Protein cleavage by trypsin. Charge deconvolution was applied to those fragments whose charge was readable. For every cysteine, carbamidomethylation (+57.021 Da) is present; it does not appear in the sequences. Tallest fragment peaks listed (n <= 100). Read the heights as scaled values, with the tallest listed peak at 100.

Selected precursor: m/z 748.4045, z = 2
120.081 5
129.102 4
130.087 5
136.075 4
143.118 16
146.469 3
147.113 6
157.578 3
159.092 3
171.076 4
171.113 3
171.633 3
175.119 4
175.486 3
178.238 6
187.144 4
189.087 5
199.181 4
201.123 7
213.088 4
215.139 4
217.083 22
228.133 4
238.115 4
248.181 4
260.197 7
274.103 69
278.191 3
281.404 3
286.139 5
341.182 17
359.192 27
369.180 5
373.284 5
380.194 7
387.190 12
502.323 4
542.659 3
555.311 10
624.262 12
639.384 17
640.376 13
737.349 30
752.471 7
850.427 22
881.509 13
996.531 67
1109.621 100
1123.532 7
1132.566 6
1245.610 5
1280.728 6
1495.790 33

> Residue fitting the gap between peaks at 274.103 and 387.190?
A gap of 113.087 fits leucine or isoleucine (L/I), residue mass 113.084.

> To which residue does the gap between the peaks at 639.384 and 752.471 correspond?
The match is leucine or isoleucine (L/I): gap 113.087, residue mass 113.084.

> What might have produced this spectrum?
* TDGILDELHEILK	99%

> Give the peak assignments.
1109.621 y9
274.103 b3
996.531 y8
359.192 a4
217.083 b2
639.384 y5
143.118 int. GI-CO
881.509 y7
640.376 y11²⁺
387.190 b4
555.311 y9²⁺
260.197 y2
380.194 int. ELH
752.471 y6
1123.532 b10
147.113 y1
373.284 y3
189.087 a2
130.087 y1-NH3
286.139 int. DGI
369.180 b4-H2O
129.102 y1-H2O
502.323 y4
171.113 int. GI

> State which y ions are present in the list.
y1, y2, y3, y4, y5, y6, y7, y8, y9 and y11.